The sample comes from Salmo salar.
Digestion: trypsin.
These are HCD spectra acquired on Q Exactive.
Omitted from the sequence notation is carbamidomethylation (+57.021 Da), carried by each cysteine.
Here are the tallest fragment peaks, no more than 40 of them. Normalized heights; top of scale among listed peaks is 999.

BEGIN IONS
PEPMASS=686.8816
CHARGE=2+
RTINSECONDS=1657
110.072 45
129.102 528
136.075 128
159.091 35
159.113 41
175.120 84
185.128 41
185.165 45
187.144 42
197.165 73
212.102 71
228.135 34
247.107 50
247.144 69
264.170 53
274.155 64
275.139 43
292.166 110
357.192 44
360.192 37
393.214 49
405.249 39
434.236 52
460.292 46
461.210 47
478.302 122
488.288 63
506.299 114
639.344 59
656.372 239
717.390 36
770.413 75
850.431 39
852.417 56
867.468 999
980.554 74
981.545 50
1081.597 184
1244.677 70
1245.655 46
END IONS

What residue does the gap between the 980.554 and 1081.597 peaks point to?
The residue matching the gap of 101.043 is threonine (T), residue mass 101.048.

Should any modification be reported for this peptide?
None.

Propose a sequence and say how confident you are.
KYTLPNPPSISR
Conf.: near certain

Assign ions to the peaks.
Y immonium: 136.075
y1: 175.120
PN internal: 212.102
a2: 264.170
b2-H2O: 274.155
b2-NH3: 275.139
b2: 292.166
b3: 393.214
y8 2+: 434.236
a4: 478.302
b4-H2O: 488.288
b4: 506.299
y6-NH3: 639.344
y6: 656.372
b6: 717.390
y7: 770.413
y8-NH3: 850.431
y8: 867.468
y9: 980.554
y10: 1081.597
y11: 1244.677

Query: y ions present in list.
y1, y6, y7, y8, y9, y10 and y11.

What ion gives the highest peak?
At m/z 867.468: y8, corresponding to the last 8 residues (PNPPSISR), charge 1+.